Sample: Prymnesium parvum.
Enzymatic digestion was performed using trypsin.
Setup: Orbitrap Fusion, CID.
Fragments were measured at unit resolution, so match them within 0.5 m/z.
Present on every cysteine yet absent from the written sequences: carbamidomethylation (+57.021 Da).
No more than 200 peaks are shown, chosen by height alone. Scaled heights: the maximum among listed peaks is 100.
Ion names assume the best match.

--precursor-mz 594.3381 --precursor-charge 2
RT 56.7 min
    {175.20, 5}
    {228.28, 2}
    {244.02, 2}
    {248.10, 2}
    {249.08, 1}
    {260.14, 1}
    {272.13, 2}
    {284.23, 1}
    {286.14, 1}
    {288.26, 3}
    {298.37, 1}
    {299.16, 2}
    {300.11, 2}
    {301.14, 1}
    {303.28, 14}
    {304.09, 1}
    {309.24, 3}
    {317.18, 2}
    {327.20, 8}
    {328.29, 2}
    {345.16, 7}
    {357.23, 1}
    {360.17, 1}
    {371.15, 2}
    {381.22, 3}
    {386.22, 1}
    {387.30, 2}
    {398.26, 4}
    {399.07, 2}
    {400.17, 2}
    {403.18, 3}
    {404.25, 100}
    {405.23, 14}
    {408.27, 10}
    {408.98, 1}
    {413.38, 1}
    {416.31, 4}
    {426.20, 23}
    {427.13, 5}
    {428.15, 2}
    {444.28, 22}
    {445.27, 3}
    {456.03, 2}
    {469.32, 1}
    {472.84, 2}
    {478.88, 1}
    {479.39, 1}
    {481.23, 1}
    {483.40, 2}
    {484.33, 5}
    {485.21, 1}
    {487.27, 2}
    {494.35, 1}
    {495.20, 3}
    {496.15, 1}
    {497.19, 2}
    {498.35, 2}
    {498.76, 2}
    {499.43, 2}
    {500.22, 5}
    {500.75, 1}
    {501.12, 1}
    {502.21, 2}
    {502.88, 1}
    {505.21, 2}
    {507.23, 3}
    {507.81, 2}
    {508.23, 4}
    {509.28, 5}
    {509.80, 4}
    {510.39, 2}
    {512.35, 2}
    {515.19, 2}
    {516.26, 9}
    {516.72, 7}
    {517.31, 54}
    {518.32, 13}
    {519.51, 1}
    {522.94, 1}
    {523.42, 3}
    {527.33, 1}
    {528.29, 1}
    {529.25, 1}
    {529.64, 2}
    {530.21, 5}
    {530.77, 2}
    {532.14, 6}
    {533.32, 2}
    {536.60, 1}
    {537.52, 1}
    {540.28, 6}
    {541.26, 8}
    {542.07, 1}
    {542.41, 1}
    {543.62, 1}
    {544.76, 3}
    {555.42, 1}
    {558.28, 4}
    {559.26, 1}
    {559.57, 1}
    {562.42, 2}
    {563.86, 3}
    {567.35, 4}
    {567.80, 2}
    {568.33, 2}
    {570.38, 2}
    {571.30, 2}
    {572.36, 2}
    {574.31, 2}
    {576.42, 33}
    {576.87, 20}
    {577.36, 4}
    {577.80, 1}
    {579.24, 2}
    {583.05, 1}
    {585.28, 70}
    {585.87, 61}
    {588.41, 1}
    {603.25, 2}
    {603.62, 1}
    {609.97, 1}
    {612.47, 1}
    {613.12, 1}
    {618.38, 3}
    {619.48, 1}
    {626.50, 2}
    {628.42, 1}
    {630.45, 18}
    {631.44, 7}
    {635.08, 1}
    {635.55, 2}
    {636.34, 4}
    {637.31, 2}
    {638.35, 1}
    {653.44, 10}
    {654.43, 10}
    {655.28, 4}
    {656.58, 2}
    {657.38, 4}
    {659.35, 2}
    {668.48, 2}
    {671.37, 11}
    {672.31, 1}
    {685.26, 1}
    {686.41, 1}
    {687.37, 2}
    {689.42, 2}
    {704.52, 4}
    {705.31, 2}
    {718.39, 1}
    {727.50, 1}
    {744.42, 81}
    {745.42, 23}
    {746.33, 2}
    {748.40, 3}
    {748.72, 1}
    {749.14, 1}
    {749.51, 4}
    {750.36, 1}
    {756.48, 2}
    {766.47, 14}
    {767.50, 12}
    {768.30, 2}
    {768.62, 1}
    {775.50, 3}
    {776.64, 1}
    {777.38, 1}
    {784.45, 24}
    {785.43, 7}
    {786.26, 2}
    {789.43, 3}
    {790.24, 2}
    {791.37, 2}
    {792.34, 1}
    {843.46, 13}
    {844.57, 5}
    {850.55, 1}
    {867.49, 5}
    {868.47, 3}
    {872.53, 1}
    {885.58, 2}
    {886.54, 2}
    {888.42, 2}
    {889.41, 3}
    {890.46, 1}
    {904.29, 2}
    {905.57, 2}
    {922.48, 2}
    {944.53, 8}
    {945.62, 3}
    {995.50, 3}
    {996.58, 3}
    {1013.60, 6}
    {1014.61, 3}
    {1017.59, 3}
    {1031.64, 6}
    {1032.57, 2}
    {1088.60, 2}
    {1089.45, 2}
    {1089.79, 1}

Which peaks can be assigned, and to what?
175.20 y1 | 303.28 y2 | 327.20 b4-H2O | 345.16 b4 | 404.25 y3 | 405.23 y3 iso1 | 426.20 b5-H2O | 427.13 b5-H2O iso1 | 444.28 b5 | 445.27 b5 iso1 | 516.26 y9++ | 517.31 y4 | 518.32 y4 iso1 | 540.28 b6-H2O | 541.26 b6-NH3 | 542.07 b6-NH3 iso1 | 558.28 b6 | 559.26 b6 iso1 | 585.28 parent-H2O++ | 630.45 y5 | 631.44 y5 iso1 | 653.44 b7-H2O | 654.43 b7-NH3 | 655.28 b7-NH3 iso1 | 671.37 b7 | 672.31 b7 iso1 | 744.42 y6 | 745.42 y6 iso1 | 766.47 b8-H2O | 784.45 b8 | 785.43 b8 iso1 | 843.46 y7 | 844.57 y7 iso1 | 867.49 b9-H2O | 885.58 b9 | 944.53 y8 | 945.62 y8 iso1 | 995.50 b10-H2O | 1031.64 y9 | 1032.57 y9 iso1 | 1088.60 y10 | 1089.45 y10 iso1

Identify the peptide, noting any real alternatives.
{"VGSTVNLITQR": "secure, 99%"}

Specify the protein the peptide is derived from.
RNA helicase (AB1Y20_016696, A0AB34IAX0), residues 519 to 529.